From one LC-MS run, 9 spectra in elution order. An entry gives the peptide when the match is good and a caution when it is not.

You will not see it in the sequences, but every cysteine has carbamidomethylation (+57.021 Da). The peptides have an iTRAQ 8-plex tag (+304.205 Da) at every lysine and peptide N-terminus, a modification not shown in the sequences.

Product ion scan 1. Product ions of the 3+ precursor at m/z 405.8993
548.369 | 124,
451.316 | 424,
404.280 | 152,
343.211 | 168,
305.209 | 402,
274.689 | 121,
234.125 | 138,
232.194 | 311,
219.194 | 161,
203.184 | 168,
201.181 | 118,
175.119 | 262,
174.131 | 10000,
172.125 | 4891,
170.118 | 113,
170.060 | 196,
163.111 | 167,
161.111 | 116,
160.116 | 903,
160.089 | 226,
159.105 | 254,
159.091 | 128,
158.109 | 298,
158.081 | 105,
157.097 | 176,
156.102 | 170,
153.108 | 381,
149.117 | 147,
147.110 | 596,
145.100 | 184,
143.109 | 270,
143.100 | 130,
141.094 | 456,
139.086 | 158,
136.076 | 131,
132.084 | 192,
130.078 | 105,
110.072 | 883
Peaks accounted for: nothing assigned
Suggested sequence: unassigned

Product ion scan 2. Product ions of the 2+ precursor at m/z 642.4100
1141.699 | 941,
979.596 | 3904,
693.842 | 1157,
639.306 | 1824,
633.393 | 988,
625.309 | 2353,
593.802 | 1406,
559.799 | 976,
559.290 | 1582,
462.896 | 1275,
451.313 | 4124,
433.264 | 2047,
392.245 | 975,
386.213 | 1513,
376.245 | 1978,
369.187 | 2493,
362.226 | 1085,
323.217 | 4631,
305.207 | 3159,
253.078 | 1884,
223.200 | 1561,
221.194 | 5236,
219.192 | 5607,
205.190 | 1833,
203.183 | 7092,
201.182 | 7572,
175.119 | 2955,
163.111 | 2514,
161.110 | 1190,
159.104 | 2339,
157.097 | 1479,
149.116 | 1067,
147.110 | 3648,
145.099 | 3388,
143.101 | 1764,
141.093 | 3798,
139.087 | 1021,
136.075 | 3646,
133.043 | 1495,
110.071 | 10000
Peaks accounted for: y_1 451.313, b_1 376.245, b_2 433.264, b_4 633.393
Suggested sequence: AGVTSLK, 35%

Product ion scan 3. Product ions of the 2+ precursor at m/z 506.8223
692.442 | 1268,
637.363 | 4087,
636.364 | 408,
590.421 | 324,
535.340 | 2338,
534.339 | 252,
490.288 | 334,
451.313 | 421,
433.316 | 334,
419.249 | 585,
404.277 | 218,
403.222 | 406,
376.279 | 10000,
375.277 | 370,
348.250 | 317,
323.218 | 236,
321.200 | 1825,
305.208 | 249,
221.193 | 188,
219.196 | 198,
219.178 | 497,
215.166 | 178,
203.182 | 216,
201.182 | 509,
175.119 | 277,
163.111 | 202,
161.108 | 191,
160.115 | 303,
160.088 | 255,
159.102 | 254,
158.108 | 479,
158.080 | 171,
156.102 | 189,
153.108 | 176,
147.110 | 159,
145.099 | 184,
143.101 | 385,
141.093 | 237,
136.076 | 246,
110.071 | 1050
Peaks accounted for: nothing assigned
Suggested sequence: unknown

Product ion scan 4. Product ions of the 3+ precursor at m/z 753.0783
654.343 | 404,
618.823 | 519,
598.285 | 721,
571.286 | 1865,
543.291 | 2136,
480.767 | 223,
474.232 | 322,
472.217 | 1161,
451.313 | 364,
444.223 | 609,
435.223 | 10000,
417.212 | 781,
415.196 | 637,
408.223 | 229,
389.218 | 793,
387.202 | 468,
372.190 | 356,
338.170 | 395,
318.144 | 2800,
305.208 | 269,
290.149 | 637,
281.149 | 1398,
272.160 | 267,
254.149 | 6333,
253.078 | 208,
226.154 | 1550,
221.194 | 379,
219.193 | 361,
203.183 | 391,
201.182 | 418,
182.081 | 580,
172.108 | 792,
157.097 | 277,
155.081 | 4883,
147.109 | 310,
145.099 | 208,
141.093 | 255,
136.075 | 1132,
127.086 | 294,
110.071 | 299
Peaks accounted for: y_1 451.313, b_5++ 480.767, b_7++ 618.823, b_8++ 654.343, imm(H) 110.071
Suggested sequence: RHFTNFEALEEQK, 55%

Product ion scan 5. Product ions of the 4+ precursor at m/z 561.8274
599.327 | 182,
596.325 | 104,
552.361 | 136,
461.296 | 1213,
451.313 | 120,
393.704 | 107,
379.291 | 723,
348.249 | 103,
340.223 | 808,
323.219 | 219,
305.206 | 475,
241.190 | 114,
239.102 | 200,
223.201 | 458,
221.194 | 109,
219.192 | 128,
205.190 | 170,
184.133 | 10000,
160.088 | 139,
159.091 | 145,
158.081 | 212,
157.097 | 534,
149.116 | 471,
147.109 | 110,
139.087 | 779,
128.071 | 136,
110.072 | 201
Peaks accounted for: nothing assigned
Suggested sequence: none found

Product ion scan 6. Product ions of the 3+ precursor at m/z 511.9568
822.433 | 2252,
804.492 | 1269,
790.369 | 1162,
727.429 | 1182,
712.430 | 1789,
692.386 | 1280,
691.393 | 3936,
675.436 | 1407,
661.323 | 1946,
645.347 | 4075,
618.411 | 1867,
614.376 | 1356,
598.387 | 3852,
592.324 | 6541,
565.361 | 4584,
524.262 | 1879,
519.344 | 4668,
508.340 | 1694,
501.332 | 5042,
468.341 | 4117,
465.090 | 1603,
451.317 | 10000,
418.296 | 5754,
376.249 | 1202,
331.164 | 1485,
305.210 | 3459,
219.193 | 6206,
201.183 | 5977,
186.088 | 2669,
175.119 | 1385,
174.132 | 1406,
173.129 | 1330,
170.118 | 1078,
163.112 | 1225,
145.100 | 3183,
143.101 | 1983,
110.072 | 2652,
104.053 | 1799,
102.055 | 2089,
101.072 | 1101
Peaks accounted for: y_1 451.317, y_2 508.340, y_3 565.361, y_4 712.430, b_1 376.249, b_3 592.324, b_4 691.393, b_5 822.433, imm(M) 104.053, whole tag 305.210
Suggested sequence: ATDVMFGGK, 99%
Bond coverage: 7 of 8

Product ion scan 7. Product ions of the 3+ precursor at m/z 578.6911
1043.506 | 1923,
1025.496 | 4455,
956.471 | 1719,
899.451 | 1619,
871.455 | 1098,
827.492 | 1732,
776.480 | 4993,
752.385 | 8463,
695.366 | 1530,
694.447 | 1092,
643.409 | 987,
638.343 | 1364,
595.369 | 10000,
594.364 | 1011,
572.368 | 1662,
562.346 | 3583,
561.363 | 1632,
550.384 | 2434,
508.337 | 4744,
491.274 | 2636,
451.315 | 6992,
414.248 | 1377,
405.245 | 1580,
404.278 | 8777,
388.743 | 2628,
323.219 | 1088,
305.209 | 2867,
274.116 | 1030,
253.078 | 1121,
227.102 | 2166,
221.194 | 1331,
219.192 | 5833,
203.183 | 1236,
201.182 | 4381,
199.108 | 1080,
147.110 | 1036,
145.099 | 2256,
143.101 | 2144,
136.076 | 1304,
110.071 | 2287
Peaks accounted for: y_1 451.315, y_2 550.384, y_4 776.480, y_4++ 388.743, b_1 404.278, b_3 572.368, b_4 643.409, b_6-H2O 827.492, whole tag 305.209
Suggested sequence: VPAATTLPEVK, 95%
Bond coverage: 6 of 10

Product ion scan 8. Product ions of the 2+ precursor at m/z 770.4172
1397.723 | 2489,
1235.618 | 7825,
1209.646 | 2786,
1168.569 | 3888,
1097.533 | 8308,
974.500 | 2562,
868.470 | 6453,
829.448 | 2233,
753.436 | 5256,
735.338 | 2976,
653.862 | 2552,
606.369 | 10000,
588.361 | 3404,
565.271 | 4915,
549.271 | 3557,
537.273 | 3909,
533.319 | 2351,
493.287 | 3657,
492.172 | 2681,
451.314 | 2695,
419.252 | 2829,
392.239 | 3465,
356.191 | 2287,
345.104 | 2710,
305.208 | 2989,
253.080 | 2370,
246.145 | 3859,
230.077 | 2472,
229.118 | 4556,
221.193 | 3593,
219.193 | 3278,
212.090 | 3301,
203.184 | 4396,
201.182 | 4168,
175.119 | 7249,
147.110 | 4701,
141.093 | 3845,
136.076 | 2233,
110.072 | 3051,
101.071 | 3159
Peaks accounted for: y_1 175.119, y_10 974.500, b_1 419.252
Suggested sequence: NFAMLGIGAGER, 55%

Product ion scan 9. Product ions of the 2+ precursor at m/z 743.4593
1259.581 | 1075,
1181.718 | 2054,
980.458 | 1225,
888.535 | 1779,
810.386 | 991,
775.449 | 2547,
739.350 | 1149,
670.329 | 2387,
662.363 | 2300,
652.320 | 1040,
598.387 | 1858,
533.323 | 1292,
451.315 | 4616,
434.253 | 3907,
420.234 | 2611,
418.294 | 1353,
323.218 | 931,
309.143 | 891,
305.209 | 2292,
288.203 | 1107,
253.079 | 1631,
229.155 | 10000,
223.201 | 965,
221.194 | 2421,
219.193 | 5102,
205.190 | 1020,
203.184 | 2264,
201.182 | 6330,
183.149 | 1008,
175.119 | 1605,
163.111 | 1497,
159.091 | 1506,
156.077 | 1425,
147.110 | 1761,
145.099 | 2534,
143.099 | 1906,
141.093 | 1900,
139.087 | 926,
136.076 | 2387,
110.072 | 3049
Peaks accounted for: y_1 451.315, b_1 434.253, b_2 533.323, b_3 662.363, b_4 775.449, whole tag 305.209
Suggested sequence: EVELFIK, 50%; alternatively EVELIFK, 10%
The order of two neighbouring residues is in doubt.

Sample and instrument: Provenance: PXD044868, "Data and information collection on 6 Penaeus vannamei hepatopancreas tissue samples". Taxon: Penaeus vannamei. The peptides come from proteins digested with trypsin. Acquired on Q Exactive HF.